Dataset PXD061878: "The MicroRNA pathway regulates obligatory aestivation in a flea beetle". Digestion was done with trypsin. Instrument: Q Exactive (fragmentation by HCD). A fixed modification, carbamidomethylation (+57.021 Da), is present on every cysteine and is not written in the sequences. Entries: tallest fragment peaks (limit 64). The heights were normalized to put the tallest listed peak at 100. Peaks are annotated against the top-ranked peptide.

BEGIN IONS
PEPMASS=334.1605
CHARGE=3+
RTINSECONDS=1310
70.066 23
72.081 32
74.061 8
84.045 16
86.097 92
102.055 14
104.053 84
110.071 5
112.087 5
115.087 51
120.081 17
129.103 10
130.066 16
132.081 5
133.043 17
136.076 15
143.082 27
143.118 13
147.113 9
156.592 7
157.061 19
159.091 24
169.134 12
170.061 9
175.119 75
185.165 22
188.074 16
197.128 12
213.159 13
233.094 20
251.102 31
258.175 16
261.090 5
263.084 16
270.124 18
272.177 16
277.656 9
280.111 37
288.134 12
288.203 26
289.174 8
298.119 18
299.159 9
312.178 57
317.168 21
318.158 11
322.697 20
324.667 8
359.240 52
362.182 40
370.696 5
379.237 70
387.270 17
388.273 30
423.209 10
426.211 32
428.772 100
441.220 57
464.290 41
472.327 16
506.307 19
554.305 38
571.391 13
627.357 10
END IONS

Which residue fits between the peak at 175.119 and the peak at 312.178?
The gap amounts to 137.059; the matching residue is histidine (H) at residue mass 137.059.

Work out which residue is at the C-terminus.
Arginine (R).

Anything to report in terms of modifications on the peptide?
No, there is none to report.

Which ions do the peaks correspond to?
[(175.119, "y1+"), (312.178, "y2+"), (156.592, "y2++"), (441.220, "y3+"), (554.305, "y4+"), (277.656, "y4++"), (370.696, "y5++"), (261.090, "b2+"), (423.209, "y3-H2O+"), (362.182, "y5-NH3++"), (426.211, "y6-H2O++"), (233.094, "a2+"), (84.045, "imm(E-H2O)"), (86.097, "imm(L/I)"), (102.055, "imm(E)"), (104.053, "imm(M)"), (110.071, "imm(H)"), (112.087, "imm(R-NH3)"), (159.091, "imm(W)")]

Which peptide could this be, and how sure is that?
MEWIEHR 99%

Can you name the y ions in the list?
y1, y2, y3, y4 and y5.

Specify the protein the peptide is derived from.
C2H2-type domain-containing protein (PSYICH_LOCUS9423, A0A9P0CY45), residues 308 to 314.

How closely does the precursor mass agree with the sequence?
The m/z should be 334.1605 in theory, so the error is 0.0 ppm.

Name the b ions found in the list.
b2.